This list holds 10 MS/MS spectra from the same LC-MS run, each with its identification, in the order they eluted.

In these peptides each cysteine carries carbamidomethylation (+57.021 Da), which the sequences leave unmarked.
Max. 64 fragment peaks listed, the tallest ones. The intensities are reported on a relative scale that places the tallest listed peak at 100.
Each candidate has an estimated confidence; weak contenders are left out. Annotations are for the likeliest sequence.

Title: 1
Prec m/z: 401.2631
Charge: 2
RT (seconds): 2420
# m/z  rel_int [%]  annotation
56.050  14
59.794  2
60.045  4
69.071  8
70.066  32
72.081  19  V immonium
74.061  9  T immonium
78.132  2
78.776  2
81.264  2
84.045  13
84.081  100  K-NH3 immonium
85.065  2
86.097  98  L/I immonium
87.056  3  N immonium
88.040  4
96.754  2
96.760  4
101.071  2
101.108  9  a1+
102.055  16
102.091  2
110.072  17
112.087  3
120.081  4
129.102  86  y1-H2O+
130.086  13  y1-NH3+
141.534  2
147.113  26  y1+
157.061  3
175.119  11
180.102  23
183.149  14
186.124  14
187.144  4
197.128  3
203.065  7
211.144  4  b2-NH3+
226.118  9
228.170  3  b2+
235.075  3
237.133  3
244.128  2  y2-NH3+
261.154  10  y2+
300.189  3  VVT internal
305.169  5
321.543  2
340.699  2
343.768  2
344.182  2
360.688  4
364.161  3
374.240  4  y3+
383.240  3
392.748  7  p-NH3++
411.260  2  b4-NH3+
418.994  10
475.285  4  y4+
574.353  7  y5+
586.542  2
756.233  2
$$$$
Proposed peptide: KVVTINK
Match confidence: secure
Runners-up: none
PTMs: none
Theoretical neutral mass: 800.5120 Da

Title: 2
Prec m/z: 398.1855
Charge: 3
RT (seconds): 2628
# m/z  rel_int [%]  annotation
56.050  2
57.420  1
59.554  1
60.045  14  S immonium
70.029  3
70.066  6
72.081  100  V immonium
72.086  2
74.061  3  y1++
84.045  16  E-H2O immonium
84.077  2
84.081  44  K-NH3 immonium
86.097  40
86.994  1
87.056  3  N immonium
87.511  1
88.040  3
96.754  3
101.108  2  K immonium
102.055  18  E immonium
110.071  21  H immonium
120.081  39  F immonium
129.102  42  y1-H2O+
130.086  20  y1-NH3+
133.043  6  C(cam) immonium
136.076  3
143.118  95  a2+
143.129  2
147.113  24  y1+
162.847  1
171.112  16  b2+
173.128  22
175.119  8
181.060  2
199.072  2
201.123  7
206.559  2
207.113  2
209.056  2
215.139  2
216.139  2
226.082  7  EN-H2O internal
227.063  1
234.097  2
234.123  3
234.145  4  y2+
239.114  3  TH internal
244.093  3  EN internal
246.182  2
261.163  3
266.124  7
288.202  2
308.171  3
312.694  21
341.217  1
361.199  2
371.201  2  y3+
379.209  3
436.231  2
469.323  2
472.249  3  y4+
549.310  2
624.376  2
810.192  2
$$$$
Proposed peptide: AVENFCTHSK
Match confidence: probable
Runners-up: none
PTMs: only the fixed ones
Theoretical neutral mass: 1191.5343 Da

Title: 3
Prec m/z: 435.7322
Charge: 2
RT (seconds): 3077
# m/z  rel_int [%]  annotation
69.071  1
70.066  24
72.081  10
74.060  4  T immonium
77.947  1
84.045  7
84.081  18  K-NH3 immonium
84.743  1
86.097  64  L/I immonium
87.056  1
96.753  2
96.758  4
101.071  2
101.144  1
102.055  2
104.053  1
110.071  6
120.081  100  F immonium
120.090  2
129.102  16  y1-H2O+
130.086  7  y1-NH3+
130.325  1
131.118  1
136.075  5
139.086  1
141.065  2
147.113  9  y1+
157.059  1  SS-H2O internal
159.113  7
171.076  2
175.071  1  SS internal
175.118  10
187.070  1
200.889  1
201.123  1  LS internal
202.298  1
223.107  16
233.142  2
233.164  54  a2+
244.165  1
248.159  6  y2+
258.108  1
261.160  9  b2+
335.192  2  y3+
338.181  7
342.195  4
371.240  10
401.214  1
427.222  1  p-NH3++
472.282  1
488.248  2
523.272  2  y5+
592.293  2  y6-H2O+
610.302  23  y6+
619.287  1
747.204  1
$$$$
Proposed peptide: FLSSTSTK
Match confidence: secure
Runners-up: none
PTMs: none
Theoretical neutral mass: 869.4494 Da

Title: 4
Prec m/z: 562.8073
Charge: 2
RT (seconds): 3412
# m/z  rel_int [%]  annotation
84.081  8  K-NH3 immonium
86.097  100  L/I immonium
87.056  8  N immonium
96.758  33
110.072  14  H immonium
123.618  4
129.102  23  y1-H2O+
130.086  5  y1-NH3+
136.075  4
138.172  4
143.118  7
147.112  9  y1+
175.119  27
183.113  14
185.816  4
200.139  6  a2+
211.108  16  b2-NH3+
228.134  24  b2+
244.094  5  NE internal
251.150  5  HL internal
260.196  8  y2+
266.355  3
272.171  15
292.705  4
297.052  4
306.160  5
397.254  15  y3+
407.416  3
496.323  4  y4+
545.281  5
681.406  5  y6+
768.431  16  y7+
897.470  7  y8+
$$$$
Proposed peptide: LNESNAVHLK
Match confidence: secure
Runners-up: none
PTMs: none
Theoretical neutral mass: 1123.5986 Da

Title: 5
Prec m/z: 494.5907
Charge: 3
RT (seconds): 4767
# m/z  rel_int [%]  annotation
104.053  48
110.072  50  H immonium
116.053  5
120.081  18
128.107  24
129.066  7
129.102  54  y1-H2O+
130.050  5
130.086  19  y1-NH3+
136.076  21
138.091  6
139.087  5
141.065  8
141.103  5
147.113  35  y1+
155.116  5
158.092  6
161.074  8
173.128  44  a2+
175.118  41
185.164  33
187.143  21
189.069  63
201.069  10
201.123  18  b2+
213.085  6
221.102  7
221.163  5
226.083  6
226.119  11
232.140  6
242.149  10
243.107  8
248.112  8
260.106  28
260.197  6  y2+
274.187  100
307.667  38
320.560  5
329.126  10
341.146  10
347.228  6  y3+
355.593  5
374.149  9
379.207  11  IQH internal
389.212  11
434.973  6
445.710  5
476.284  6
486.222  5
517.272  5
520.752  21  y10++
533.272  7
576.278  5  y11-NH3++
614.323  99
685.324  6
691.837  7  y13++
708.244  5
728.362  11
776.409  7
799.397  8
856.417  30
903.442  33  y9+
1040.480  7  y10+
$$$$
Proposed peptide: VTIQHPDSAGESLK
Match confidence: secure
Runners-up: none
PTMs: none
Theoretical neutral mass: 1480.7522 Da

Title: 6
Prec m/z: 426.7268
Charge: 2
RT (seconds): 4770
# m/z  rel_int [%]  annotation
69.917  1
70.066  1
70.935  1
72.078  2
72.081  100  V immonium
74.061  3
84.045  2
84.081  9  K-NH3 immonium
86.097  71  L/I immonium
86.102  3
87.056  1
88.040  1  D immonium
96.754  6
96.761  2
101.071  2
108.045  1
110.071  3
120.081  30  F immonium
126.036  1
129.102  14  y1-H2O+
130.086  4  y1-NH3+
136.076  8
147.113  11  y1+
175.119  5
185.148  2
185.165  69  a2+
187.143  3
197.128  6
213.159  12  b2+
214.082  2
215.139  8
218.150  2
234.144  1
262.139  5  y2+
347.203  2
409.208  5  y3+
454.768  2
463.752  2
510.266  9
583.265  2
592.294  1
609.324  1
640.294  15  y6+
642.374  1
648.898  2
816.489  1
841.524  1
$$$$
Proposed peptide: VLGSSFDK
Match confidence: probable
Runners-up: VIGSSFDK (outside chance)
Mass alone cannot separate the I and L versions.
PTMs: none
Theoretical neutral mass: 851.4389 Da

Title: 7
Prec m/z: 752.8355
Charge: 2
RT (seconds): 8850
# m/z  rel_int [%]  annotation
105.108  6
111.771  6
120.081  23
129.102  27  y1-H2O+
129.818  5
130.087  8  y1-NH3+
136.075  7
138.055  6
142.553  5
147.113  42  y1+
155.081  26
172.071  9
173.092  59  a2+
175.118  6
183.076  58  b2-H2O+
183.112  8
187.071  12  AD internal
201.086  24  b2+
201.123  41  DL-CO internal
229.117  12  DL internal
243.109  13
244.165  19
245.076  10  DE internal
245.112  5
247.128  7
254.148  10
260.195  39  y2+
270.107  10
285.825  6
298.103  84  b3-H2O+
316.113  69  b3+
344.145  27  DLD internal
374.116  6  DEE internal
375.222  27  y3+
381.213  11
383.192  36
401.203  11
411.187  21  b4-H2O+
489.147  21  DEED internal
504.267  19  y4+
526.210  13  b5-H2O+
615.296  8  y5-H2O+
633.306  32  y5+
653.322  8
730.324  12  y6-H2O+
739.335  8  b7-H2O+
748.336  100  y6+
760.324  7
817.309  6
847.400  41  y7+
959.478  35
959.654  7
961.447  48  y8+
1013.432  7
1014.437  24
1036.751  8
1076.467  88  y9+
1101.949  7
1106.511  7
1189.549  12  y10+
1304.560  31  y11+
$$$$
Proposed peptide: EADLDNVDEEDLK
Match confidence: secure
Runners-up: none
PTMs: none
Theoretical neutral mass: 1503.6577 Da

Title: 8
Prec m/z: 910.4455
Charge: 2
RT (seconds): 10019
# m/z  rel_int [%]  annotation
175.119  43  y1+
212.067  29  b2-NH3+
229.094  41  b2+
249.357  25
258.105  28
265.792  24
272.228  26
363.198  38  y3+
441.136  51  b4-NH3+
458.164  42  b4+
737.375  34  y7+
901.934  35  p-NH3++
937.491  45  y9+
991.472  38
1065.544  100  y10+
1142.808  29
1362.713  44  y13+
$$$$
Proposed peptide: NNNDPTVQSISSSLSTR
Match confidence: probable
Runners-up: none
PTMs: none
Theoretical neutral mass: 1818.8708 Da

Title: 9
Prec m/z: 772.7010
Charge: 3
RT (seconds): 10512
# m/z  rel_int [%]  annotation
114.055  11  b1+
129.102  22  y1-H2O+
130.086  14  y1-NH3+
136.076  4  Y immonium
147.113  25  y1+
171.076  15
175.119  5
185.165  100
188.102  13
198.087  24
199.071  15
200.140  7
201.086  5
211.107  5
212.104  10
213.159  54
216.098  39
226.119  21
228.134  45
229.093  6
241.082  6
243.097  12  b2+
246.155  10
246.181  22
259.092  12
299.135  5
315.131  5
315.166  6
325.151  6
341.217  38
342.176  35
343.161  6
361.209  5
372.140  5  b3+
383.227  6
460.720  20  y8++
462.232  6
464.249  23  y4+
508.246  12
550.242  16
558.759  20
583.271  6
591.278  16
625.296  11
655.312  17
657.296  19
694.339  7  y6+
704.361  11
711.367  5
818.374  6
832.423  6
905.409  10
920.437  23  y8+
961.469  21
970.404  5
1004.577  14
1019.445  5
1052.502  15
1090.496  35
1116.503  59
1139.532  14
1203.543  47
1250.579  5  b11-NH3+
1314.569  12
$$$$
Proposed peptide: [Acetyl]-AEESNIKPLNEEPEETPGYK
Match confidence: probable
Runners-up: none
PTMs: acetylation on the N-terminus
Theoretical neutral mass: 2315.0805 Da

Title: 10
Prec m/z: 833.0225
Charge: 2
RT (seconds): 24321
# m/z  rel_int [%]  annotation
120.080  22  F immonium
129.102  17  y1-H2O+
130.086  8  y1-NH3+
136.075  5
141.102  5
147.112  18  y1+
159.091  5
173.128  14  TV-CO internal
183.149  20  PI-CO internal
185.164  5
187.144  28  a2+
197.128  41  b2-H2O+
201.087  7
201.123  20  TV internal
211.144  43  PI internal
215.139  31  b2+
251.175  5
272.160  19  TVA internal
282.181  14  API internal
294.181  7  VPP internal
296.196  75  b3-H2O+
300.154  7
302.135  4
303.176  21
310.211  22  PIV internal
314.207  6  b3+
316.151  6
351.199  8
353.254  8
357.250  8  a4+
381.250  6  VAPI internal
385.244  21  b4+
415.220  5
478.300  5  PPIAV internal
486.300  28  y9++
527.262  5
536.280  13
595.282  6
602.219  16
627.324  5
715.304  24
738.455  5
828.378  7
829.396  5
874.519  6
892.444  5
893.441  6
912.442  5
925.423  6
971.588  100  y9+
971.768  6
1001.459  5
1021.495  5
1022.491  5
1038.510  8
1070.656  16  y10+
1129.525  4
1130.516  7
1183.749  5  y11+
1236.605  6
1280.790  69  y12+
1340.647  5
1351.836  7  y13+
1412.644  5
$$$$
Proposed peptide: ITVAPIVPPIAVFLSK
Match confidence: probable
Runners-up: none
PTMs: none
Theoretical neutral mass: 1664.0277 Da

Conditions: This one is from Trichoplax sp. H2. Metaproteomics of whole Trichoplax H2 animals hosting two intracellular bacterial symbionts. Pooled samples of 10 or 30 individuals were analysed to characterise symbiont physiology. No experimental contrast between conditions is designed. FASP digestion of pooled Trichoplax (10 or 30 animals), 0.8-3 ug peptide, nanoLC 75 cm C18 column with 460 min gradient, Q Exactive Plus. Digestion was done with trypsin. The technique used to fragment the peptides was HCD.